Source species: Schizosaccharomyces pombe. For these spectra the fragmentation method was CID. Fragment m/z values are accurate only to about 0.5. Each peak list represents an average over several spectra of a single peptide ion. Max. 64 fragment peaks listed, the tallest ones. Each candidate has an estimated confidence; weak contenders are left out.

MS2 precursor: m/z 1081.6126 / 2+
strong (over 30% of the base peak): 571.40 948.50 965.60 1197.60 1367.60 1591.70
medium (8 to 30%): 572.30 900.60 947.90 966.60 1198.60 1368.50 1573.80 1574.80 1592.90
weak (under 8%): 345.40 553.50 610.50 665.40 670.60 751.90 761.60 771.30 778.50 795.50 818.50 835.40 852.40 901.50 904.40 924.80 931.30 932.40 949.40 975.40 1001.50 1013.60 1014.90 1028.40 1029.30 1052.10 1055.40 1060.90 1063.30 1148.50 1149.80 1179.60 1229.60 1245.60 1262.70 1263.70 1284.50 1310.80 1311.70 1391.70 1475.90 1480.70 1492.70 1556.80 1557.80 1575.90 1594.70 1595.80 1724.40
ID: IVNIQNLGLPSLETVPEGLR
Probability: 99%
Explained intensity: 79%; Taxon: Schizosaccharomyces pombe
Fragment assignments: 345.40 -> y3, 571.40 -> y5, 572.30 -> y5 M+1, 665.40 -> b6-NH3, 771.30 -> y7, 778.50 -> b7-NH3, 795.50 -> b7, 835.40 -> b8-NH3, 852.40 -> b8, 900.60 -> y8, 901.50 -> y8 M+1, 948.50 -> b9-NH3, 949.40 -> b9-NH3 M+1, 965.60 -> b9, 966.60 -> b9 M+1, 975.40 -> y18++, 1013.60 -> y9, 1149.80 -> b11, 1179.60 -> y11-H2O, 1197.60 -> y11, 1198.60 -> y11 M+1, 1245.60 -> b12-NH3, 1262.70 -> b12, 1263.70 -> b12 M+1, 1310.80 -> y12, 1311.70 -> y12 M+1, 1367.60 -> y13, 1368.50 -> y13 M+1, 1391.70 -> b13, 1475.90 -> b14-NH3, 1480.70 -> y14, 1492.70 -> b14, 1573.80 -> b15-H2O, 1591.70 -> b15, 1594.70 -> y15, 1595.80 -> y15 M+1